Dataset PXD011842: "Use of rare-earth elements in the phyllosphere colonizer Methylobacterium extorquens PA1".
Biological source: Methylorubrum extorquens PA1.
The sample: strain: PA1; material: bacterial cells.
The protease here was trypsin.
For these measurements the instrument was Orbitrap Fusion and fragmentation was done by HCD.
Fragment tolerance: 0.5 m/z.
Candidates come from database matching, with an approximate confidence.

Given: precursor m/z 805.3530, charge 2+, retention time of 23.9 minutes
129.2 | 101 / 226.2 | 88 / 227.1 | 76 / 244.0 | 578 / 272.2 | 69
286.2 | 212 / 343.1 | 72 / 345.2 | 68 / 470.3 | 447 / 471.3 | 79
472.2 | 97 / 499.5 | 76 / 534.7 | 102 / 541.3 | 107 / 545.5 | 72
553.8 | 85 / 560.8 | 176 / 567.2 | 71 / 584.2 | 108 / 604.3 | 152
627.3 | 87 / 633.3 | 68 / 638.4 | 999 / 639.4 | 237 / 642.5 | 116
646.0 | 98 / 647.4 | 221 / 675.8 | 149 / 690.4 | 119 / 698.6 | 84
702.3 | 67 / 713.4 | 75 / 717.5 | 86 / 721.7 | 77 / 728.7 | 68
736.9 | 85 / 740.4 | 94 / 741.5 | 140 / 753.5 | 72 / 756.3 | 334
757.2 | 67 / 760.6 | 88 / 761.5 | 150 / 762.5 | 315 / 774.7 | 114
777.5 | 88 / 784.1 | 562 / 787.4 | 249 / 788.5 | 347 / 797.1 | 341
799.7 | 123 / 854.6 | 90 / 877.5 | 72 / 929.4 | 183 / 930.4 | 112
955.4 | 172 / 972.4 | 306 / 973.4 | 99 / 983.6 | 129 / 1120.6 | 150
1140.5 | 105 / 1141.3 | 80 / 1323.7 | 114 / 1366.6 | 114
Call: (+43.01)-SETEHETDPAPEPK
Probability correct: 80%
Precursor neutral mass: 1608.691 Da
Labelled peaks: y1-H2O+ = 129.2, y2-H2O+ = 226.2, y2+ = 244.0, b3-H2O+ = 343.1, y4+ = 470.3, y4+ 13C = 471.3, b4-H2O+ = 472.2, y5+ = 541.3, y10++ = 560.8, b5+ = 627.3, y6+ = 638.4, y6+ 13C = 639.4, y12++ = 675.8, y13++ = 740.4, y7+ = 753.5, b6+ = 756.3, b6+ 13C = 757.2, y8+ = 854.6, b8+ = 972.4, b8+ 13C = 973.4, y9+ = 983.6, y10+ = 1120.6, b10+ = 1140.5, b12+ = 1366.6